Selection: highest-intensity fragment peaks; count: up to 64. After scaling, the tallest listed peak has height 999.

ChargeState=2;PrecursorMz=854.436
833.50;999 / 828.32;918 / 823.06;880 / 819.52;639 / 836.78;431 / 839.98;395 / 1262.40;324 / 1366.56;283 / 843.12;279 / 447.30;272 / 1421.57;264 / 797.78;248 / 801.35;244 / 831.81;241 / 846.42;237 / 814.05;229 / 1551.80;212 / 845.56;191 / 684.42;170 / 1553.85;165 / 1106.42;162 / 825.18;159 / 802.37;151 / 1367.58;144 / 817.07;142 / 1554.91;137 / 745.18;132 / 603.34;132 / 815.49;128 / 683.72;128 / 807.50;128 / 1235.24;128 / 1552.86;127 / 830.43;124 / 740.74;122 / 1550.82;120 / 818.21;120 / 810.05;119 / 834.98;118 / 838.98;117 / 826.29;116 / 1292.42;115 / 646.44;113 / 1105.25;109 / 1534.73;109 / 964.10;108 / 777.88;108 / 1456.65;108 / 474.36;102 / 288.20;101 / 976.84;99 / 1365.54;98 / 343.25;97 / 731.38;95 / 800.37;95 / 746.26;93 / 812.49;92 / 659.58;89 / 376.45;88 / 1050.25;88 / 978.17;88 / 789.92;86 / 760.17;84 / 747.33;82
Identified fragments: 288.20 = y2, 659.58 = y5, 1365.54 = y11, 343.25 = b1, 474.36 = b2, 603.34 = b3, 731.38 = b4, 800.37 = y7-17, 845.56 = parent-18(2+)
Putative IDs:
1) [+229.1629]-LMEQC[+57.0215]ASLEELR	very likely
Formula: C68[13C]4H123N18[15N]O24S2
Theoretical neutral mass: 1706.8534 Da
Intensity explained: 8%
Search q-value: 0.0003
From protein: Protein adenylyltransferase SelO, mitochondrial (SELENOO, Q9BVL4)
Residues: 480-491
Organism: Homo sapiens
Precursor neutral mass: 1706.857 Da
Stretches of unproven order: C5-S7, L8-E10, L11-R12

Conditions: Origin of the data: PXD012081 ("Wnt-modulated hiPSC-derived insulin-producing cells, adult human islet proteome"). Sample origin: Homo sapiens. The sample: run type: fraction series; material: hiPSC-derived pancreatic endocrine cells and adult pancreatic islets (mixed in TMT pool); extract: basic pH reversed-phase peptide fraction. enzyme=trypsin. MS2 spectra: CID, acquired on Orbitrap Fusion. Fragments were measured at unit resolution, so match them within 0.5 m/z.